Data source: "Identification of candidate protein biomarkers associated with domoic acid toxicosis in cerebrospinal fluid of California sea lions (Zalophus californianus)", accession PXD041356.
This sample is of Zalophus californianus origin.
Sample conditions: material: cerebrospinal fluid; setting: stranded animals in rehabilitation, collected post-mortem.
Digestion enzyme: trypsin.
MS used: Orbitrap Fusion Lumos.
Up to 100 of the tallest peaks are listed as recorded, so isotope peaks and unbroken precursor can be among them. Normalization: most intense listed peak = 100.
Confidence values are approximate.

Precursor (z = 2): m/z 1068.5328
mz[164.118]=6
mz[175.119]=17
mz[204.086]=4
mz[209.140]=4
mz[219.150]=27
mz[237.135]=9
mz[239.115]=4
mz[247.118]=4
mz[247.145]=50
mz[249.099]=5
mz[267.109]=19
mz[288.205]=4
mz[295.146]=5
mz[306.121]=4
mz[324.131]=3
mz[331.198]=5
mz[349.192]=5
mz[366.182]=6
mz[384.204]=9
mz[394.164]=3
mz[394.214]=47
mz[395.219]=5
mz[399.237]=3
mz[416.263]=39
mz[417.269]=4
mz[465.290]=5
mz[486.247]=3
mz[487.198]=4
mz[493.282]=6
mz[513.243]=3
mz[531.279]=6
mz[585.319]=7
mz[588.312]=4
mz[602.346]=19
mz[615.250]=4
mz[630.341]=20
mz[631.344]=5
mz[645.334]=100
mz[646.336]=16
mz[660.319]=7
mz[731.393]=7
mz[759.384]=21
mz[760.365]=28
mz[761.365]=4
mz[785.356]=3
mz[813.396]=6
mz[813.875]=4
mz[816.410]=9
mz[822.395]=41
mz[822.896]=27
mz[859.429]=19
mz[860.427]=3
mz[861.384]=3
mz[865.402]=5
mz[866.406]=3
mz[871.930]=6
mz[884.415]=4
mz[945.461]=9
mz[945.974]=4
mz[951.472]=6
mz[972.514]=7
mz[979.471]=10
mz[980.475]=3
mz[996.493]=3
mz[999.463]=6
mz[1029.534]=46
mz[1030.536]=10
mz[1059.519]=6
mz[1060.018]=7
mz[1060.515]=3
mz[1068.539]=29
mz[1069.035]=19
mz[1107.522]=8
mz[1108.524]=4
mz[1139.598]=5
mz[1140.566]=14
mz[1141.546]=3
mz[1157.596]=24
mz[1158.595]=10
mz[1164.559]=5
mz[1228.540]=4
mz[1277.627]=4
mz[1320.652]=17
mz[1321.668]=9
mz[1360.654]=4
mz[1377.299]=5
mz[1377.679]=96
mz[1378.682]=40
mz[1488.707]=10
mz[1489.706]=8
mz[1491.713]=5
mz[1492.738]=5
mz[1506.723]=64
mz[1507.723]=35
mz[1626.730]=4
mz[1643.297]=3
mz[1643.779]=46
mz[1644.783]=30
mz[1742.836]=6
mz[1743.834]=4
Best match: VFFVHEGYQGLVDGGDQIR
Confidence: near certain, 99%
PTMs: none; Formula: C97H142N26O29; Measured neutral mass: 2135.051 Da; Stretches of unproven order: V1-F2, G15-D16
Ion assignments:
175.119  y1 +R
288.205  y2 +I
416.263  y3 +Q
588.312  y5 +GD
645.334  y6 +G
760.365  y7 +D
859.429  y8 +V
972.514  y9 +L
1029.534  y10 +G
1157.596  y11 +Q
1320.652  y12 +Y
1377.679  y13 +G
1506.723  y14 +E
1643.779  y15 +H
822.395  y15++
1742.836  y16 +V
871.930  y16++
945.461  y17++ +F
247.145  b2 +VF
394.214  b3 +F
493.282  b4 +V
630.341  b5 +H
759.384  b6 +E
816.410  b7 +G
979.471  b8 +Y
1107.522  b9 +Q
1164.559  b10 +G
1277.627  b11 +L
399.237  y3-NH3
1140.566  y11-NH3
1360.654  y13-NH3
1488.707  y14-H2O
813.396  y15-H2O++
813.875  y15-NH3++
219.150  a2
465.290  a4
602.346  a5
731.393  a6
951.472  a8
1059.519  prec-H2O++
1068.539  prec++
209.140  internal VH-CO
237.135  internal VH
239.115  internal HE-CO
249.099  internal HE-H2O
267.109  internal HE
295.146  internal FF
306.121  internal HEG-H2O
324.131  internal HEG
384.204  internal FVH
487.198  internal HEGY
513.243  internal FVHE
395.219  b3 isotope
417.269  y3 isotope
631.344  b5 isotope
646.336  y6 isotope
761.365  y7 isotope
822.896  y15++ isotope
860.427  y8 isotope
980.475  b8 isotope
1030.536  y10 isotope
1060.018  prec-H2O++ isotope
1060.515  prec-H2O++ 2nd isotope
1069.035  prec++ isotope
1108.524  b9 isotope
1158.595  y11 isotope
1378.682  y13 isotope
1489.706  y14-H2O isotope
1507.723  y14 isotope
1644.783  y15 isotope
1743.834  y16 isotope